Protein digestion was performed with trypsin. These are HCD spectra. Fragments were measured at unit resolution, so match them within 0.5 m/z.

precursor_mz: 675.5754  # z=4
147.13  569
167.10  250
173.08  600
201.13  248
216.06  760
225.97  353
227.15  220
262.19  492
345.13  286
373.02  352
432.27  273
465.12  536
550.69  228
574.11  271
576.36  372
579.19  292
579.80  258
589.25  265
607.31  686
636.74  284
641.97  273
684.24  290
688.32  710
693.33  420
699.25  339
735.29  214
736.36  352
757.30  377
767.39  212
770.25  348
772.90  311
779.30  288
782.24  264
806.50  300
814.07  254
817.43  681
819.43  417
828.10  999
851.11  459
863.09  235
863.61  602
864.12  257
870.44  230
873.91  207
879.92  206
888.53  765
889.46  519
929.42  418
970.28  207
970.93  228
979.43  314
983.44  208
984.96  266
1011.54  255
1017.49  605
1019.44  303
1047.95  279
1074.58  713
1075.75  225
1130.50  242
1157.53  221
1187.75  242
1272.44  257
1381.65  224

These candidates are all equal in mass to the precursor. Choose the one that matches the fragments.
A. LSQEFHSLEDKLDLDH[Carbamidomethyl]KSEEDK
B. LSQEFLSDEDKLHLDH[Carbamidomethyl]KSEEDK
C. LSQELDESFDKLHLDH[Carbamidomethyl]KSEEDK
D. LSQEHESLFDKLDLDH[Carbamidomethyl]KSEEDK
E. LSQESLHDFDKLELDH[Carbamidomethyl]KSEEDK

Candidate A, LSQEFHSLEDKLDLDH[Carbamidomethyl]KSEEDK.

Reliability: probable
Marked peaks:
y(5)	607.31
a(2)	173.08
y(1)	147.13
y(2)	262.19
y(11)²⁺	693.33
y(7)	929.42
y(12)²⁺	757.30
y(17)³⁺	699.25
y(16)²⁺	979.43
y(10)²⁺	636.74
y(17)²⁺	1047.95
y(5)-H2O	589.25
y(10)	1272.44
b(2)	201.13
y(21)³⁺	863.09
y(14)-H2O²⁺	870.44
y(9)	1157.53
y(6)	735.29
b(16)²⁺	983.44